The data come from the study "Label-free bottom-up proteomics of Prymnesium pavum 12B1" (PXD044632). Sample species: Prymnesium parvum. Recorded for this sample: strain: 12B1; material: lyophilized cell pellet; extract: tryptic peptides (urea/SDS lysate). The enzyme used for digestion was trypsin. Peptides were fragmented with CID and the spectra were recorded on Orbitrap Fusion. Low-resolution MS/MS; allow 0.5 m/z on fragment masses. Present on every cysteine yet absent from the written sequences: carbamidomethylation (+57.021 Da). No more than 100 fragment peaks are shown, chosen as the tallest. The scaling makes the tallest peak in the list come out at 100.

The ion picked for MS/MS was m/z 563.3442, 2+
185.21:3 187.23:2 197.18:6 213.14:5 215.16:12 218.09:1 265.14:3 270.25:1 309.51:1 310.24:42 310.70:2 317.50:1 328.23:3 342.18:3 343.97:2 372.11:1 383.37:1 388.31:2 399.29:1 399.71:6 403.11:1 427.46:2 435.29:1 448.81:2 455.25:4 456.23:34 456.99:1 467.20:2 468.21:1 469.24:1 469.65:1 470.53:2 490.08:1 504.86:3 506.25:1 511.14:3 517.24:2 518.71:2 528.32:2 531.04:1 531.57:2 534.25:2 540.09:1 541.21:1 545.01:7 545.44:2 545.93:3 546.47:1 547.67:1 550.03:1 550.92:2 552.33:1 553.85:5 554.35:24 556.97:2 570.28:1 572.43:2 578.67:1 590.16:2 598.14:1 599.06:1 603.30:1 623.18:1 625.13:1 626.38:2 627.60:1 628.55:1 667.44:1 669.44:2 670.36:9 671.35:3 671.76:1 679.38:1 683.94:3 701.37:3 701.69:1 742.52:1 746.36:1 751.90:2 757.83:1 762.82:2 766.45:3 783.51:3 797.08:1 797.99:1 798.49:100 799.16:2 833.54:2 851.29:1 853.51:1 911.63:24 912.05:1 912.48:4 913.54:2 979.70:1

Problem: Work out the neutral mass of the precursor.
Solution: Mass (neutral) 1124.674 Da, computed as (m/z − 1.00728) × 2.

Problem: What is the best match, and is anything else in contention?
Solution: LTLPEALLGAK (99%)

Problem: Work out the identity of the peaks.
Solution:
197.18,b2-H2O
215.16,b2
310.24,b3-H2O
328.23,b3
399.71,y8 2+
456.23,y9 2+
572.43,y6
701.37,y7
798.49,y8
911.63,y9

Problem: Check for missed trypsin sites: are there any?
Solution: The peptide contains none.

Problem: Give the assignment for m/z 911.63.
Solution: m/z 911.63 is y9: the last 9 residues (LPEALLGAK), charge 1+.